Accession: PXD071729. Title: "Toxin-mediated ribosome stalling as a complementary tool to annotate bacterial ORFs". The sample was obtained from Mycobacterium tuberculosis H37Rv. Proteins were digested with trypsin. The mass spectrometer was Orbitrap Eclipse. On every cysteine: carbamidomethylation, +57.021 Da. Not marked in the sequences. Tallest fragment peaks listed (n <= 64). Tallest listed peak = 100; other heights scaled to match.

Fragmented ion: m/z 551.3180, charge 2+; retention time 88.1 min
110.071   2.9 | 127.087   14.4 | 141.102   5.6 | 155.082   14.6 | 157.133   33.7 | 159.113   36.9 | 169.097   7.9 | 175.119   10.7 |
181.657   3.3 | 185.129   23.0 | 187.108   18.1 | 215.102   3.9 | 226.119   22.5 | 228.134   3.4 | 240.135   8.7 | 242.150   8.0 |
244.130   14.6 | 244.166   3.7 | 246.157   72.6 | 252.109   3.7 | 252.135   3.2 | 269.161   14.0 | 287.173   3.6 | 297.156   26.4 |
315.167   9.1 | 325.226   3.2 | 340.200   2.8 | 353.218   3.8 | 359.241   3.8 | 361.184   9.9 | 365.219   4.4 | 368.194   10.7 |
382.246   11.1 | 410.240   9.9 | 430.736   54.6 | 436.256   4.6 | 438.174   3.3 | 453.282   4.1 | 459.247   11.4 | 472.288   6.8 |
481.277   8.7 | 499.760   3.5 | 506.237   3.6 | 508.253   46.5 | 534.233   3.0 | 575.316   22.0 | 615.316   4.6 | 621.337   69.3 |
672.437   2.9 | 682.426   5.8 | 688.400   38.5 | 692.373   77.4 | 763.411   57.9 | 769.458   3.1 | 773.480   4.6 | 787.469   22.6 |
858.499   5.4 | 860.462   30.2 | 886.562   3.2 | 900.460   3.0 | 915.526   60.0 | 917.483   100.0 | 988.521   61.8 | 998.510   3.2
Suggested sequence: SVGAVISELAR [0.99]
Modified residues: none | Calculated monoisotopic mass: 1100.6190 Da | Error: +2.2 ppm | From protein: Antitoxin VapB39 (vapB39, P9WJ23) | Position in protein: 25-35 | Species: Mycobacterium tuberculosis
Ion assignments: a2 159.113 | b2-H2O 169.097 | y1 175.119 | b2 187.108 | b3-H2O 226.119 | internal VGA 228.134 | b3 244.130 | y2 246.157 | a4 287.173 | b4-H2O 297.156 | b4 315.167 | y3 359.241 | y5 575.316 | y6 688.400 | y7-H2O 769.458 | y7 787.469 | y8 858.499 | y9 915.526
Further peaks fit a co-eluting peptide: IAGPAALFDAR, 2+, precursor 551.31. Ions: b2 185.129 | b3 242.150 | y3 361.184 | b5 410.240 | b6 481.277 | y4 508.253 | y5 621.337 | y6 692.373 | y7 763.411 | y8 860.462 | y9 917.483 | y10 988.521